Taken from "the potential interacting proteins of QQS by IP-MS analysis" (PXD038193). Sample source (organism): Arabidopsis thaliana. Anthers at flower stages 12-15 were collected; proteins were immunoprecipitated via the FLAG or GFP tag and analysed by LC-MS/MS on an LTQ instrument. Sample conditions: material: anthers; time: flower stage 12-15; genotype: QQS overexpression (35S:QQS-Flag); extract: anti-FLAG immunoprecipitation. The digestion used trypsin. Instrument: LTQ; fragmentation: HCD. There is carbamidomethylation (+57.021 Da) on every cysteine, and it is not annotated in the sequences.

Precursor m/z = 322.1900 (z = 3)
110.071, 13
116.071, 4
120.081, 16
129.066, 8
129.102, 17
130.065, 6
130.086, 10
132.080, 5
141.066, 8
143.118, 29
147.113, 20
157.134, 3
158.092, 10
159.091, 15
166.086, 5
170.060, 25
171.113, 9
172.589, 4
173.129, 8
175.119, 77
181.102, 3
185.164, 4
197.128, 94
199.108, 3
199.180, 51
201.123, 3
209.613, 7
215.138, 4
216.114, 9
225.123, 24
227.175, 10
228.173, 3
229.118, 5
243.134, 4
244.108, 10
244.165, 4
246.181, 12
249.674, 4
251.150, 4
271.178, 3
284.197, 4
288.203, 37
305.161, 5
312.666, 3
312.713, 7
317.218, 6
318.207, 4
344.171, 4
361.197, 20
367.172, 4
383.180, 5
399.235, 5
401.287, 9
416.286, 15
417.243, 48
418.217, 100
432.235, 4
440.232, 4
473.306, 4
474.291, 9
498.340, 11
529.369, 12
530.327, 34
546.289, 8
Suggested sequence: ESLHPILR
Conf.: 98%
PTMs: none; Elemental formula: C43H73N13O12; Precursor neutral mass: 963.548 Da
Peak annotations:
m/z 110.071: H immonium
m/z 158.092: y(1)-NH3+
m/z 175.119: y(1)+
m/z 249.674: y(4)++
m/z 271.178: y(2)-NH3+
m/z 288.203: y(2)+
m/z 318.207: y(5)++
m/z 401.287: y(3)+
m/z 498.340: y(4)+